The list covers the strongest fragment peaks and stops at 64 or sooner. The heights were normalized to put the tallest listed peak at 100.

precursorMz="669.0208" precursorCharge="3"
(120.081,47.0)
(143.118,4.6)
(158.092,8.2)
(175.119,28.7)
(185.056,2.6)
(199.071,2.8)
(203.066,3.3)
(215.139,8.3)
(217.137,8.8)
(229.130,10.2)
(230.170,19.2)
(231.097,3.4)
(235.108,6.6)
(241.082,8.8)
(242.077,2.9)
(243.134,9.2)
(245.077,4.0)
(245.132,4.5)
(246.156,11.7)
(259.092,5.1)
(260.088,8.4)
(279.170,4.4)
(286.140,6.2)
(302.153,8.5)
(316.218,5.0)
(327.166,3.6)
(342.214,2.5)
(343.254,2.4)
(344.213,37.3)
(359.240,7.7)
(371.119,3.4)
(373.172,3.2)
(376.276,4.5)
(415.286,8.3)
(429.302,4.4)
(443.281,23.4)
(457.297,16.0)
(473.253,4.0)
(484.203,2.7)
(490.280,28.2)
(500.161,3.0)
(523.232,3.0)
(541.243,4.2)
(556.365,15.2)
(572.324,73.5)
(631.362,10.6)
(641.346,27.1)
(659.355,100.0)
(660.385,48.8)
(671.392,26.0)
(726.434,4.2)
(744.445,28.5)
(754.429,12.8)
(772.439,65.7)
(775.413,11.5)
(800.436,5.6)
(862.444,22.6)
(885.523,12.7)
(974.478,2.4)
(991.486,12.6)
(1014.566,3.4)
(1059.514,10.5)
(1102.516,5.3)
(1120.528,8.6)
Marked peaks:
158.092,y1-NH3
175.119,y1
185.056,DS-H2O internal
203.066,DS internal
215.139,IE-CO internal
217.137,IM-CO internal
229.130,y2-NH3
230.170,cleaved tag
231.097,EE-CO internal
241.082,EE-H2O internal
242.077,SDG-H2O internal
243.134,IE internal
245.132,IM internal
246.156,y2
259.092,EE internal
260.088,SDG internal
286.140,DGI internal
302.153,GIM internal
316.218,a1
342.214,y3-NH3
344.213,b1
359.240,y3
373.172,SDGI internal
429.302,a2
457.297,b2
473.253,y4-NH3
490.280,y4
572.324,b3
631.362,a4
641.346,b4-H2O
659.355,b4
660.385,y6
744.445,a5
754.429,b5-H2O
772.439,b5
775.413,y7
862.444,y8
885.523,b6
991.486,y9
1014.566,b7
1102.516,y10-H2O
1120.528,y10
Rank 1: [TMT6plex]-NIDSIIEESDGIMIAR, probability 99%
Calculated monoisotopic mass: 2004.0400 Da; Mass error: +0.3 ppm; Matched intensity: 79%; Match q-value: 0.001; Neutral mass: 2004.041 Da

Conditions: Sample conditions: organism: Eulimnogammarus verrucosus; material: whole body; setting: lake littoral, field collected. Cleaved with trypsin. Spectra were acquired on Q Exactive HF. Fragment peaks have been charge-reduced to 1+ wherever their charge could be determined.